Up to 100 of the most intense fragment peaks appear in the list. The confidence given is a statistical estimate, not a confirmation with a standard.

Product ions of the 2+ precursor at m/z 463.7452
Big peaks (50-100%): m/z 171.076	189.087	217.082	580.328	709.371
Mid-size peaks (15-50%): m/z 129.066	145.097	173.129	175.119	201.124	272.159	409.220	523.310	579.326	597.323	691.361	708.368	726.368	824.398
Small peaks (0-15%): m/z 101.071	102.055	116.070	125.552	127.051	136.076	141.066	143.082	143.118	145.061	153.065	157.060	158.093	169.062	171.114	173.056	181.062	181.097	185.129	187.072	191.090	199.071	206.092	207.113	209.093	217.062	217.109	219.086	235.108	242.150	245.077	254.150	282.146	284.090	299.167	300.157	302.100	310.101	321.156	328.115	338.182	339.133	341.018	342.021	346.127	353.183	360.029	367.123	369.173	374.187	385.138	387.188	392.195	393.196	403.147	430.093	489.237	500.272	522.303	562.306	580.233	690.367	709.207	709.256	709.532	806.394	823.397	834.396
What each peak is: [(102.055, "immonium E"), (173.129, "a2"), (185.129, "y1"), (201.124, "b2"), (254.150, "y2-H2O"), (272.159, "y2"), (299.167, "y5++"), (369.173, "y3-H2O"), (387.188, "y3"), (500.272, "y4"), (597.323, "y5"), (726.368, "y6")]
Sequence: TVEPLDSR(+10)
Reliability: fairly confident, 90%
PTMs: a heavy SILAC label on R8; Chemical formula: C32[13C]6H65N7[15N]4O15; Mass error: +1.5 ppm; Share of listed intensity explained: 15%; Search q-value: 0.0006; Protein match: WD repeat-containing protein 81 (WDR81, Q562E7); Species: Homo sapiens; Order not fixed by the main ion series: T1-V2

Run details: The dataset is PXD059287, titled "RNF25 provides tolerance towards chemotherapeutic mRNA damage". Species sampled: Homo sapiens. The sample: strain: HAP1; material: cells; dose: 5 µM; time: 4 hours; extract: diGly (ubiquitin remnant) peptide enrichment. The protease here was trypsin. Recorded with HCD fragmentation (instrument: Q Exactive Plus).